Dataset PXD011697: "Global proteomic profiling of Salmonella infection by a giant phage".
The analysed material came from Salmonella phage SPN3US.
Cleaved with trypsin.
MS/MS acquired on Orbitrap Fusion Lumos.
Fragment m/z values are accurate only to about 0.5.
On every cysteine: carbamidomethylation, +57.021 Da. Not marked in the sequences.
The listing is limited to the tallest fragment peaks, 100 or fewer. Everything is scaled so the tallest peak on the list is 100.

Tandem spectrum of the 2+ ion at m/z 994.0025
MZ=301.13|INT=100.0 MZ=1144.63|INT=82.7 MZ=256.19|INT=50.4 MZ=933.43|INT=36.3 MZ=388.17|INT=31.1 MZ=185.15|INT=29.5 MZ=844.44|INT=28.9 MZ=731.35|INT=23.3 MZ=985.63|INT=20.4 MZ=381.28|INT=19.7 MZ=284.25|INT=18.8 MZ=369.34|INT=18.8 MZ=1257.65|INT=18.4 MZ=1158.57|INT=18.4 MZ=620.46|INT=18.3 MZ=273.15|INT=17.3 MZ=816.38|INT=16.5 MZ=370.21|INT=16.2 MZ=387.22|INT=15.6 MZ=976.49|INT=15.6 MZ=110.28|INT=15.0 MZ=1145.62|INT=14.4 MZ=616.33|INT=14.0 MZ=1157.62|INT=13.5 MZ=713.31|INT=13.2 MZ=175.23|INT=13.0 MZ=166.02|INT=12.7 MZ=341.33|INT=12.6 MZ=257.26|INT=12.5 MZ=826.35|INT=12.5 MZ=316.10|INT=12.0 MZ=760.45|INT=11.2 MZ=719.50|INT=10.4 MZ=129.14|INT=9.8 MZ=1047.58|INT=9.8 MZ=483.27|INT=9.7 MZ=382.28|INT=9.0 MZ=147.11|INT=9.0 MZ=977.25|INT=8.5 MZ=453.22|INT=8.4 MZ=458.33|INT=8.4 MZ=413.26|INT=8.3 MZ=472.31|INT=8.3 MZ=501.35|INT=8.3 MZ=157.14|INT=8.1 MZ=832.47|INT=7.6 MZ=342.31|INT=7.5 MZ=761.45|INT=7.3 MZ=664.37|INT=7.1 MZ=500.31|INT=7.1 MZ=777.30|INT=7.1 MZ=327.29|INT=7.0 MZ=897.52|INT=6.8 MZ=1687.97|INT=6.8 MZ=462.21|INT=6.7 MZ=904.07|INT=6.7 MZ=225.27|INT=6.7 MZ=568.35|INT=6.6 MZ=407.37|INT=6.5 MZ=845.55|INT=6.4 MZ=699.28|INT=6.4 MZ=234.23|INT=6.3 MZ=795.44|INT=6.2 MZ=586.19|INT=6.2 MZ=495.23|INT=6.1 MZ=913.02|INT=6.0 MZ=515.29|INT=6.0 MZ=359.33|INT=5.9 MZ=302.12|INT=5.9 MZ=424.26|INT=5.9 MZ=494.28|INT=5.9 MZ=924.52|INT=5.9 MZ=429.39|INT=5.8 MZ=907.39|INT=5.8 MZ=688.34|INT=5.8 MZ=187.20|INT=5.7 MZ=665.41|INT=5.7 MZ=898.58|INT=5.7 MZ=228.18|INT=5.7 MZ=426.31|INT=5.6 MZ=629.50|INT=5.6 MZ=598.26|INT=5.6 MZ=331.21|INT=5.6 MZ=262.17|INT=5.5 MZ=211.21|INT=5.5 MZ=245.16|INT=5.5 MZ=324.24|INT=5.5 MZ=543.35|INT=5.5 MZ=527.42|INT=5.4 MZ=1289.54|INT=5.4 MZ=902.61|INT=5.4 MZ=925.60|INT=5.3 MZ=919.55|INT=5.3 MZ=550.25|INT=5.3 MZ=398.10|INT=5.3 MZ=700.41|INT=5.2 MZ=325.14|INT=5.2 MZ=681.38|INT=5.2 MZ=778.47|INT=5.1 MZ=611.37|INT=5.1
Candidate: LAALMAQMPYHHEIFSK, probability 99%
Mods: none; Theoretical neutral mass: 1985.9856 Da; Error: +2.5 ppm; Matched intensity: 22%; Protein: Uncharacterized protein (SPN3US_0257, G5DF00); Organism: Salmonella phage; Precursor neutral mass: 1985.990 Da; Order not shown by the fragments: L1-A2, A6-Q7, P9-Y10, H12-E13
Fragment assignments: y1 (147.11), y2 (234.23), y3 (381.28), y4 (494.28), y6 (760.45), y7 (897.52), y9 (1157.62), b2 (185.15), b3 (256.19), b4 (369.34), b5 (500.31), b7 (699.28), y1-18 (129.14), b5-17 (483.27), b7-18 (681.38), a2 (157.14), a3 (228.18), a4 (341.33), a5 (472.31), a6 (543.35), Imm-H (110.28)